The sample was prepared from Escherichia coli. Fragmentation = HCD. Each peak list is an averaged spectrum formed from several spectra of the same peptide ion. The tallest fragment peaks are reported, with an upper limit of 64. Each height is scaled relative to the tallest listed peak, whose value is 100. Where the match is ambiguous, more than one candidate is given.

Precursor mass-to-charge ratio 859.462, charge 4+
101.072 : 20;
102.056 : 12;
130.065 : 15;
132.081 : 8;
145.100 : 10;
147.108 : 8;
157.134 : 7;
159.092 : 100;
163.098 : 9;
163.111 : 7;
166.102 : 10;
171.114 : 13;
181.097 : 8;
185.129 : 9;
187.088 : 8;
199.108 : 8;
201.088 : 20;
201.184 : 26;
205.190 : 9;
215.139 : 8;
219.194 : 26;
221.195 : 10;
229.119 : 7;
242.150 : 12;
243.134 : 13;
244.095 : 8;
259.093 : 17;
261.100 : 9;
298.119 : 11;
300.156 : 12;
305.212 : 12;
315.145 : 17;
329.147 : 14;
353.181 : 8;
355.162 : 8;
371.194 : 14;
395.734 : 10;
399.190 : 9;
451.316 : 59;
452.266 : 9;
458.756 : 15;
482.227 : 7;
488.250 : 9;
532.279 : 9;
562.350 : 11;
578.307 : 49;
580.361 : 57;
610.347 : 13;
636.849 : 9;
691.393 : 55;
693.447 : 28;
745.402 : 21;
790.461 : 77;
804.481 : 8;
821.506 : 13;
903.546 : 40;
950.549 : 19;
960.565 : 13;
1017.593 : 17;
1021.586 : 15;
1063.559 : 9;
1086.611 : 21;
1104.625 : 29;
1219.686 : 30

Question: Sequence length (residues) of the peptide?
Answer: The peptide has 27 residues.

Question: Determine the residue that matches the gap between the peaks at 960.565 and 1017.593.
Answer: Gap 57.028: glycine (G), residue mass 57.021.

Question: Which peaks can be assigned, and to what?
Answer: 451.32: y1 +K(+304.21), 580.36: y2 +E, 693.45: y3 +I, 821.51: y4 +Q, 950.55: y5 +E, 1021.59: y6 +A, 1219.69: y8 +PT, 610.35: y8^2, 578.31: b3 +(+304.21)-GTD, 691.39: b4 +I, 790.46: b5 +V, 903.55: b6 +L, 960.57: b7 +G, 1017.59: b8 +G, 1104.63: b9 +S, 562.35: y2-18, 804.48: y4-17, 1086.61: b9-18, 157.13: int(AL-28), 171.11: int(LG), 181.10: int(PT-18), 185.13: int(AL), 199.11: int(PT), 201.09: int(AE), 215.14: int(LE-28), 229.12: int(DI), 242.15: int(QI), 243.13: int(LE), 244.10: int(EN), 300.16: int(AEV), 315.15: int(WQ), 329.15: int(QAE), 353.18: int(EQI-18), 371.19: int(EQI), 399.19: int(PTAE), 101.07: immonium Q, 102.06: immonium E, 159.09: immonium W, 305.21: whole tag

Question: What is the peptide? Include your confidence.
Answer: (+304.21)-GTDIVLGGSWQAEVAALENPTAEQIEK(+304.21)
Match probability: 0.99

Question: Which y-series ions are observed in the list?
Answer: y1, y2, y3, y4, y5, y6 and y8.

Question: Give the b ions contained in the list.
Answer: b3, b4, b5, b6, b7, b8 and b9.

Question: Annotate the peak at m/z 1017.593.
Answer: What appears at m/z 1017.593 is b8, namely the first 8 residues (GTDIVLGG), charge 1+.

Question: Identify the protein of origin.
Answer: Protein translocase subunit SecA (secA, P10408), residues 510 to 536.